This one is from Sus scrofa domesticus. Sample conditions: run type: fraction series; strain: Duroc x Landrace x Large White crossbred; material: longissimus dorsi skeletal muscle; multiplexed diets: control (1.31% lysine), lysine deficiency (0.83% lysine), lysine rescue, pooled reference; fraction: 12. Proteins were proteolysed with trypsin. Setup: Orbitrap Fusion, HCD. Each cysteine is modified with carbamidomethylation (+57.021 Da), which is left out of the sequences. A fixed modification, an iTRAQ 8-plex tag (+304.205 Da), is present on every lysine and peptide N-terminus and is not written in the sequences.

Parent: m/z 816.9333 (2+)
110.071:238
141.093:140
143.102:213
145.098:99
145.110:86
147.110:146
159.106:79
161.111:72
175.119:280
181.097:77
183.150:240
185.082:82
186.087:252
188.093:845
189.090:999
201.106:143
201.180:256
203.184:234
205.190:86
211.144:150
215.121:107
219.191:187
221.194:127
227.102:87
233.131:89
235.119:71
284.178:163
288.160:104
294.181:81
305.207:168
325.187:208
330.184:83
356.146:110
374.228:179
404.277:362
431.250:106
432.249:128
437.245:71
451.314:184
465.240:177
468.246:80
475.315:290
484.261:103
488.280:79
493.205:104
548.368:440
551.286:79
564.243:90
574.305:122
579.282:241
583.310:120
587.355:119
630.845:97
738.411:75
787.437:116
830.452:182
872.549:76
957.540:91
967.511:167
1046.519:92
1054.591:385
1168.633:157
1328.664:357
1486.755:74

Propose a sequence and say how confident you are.
CNPGLAEVIAER
Chance of being right: 99%
Also possible: nothing close

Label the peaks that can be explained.
y1 175.119 | a1 437.245 | b1 465.240 | y4 488.280 | a2 551.286 | b2 579.282 | y5 587.355 | y7 787.437 | y9 957.540 | b7 1046.519 | y10 1054.591 | y11 1168.633

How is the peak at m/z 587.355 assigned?
Ion: y5. m/z: 587.355. Corresponds to the last 5 residues (VIAER), charge 1+.

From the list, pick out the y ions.
y1, y4, y5, y7, y9, y10 and y11.